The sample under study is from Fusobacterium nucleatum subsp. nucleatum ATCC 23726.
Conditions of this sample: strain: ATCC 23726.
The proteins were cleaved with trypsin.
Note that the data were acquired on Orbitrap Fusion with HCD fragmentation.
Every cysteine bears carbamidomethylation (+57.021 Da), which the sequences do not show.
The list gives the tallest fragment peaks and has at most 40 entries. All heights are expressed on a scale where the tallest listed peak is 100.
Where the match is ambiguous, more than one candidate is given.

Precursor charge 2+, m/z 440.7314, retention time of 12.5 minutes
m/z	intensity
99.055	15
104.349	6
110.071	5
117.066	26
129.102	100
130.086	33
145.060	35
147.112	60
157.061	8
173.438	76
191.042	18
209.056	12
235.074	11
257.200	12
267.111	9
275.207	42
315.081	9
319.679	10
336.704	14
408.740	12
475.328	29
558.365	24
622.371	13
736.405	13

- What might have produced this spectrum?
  {"GSNM[Oxidation]SIKK": 0.99}

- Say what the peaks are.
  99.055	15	unassigned
104.349	6	unassigned
110.071	5	unassigned
117.066	26	a2
129.102	100	y1-18
130.086	33	y1-17
145.060	35	b2
147.112	60	y1
157.061	8	unassigned
173.438	76	unassigned
191.042	18	unassigned
209.056	12	unassigned
235.074	11	M[Oxidation]S internal
257.200	12	y2-18
267.111	9	unassigned
275.207	42	y2
315.081	9	unassigned
319.679	10	unassigned
336.704	14	unassigned
408.740	12	unassigned
475.328	29	y4
558.365	24	y5-64
622.371	13	y5
736.405	13	y6

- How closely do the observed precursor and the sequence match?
  Error -0.2 ppm vs. calculated m/z 440.7315.

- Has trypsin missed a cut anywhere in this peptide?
  1, namely after K7.

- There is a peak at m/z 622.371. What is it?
  m/z 622.371: y5, the last 5 residues (MSIKK), charge 1+.

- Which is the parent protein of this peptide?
  YARHG domain-containing protein (HMPREF0397_1238, D5RDF3), residues 41 to 48.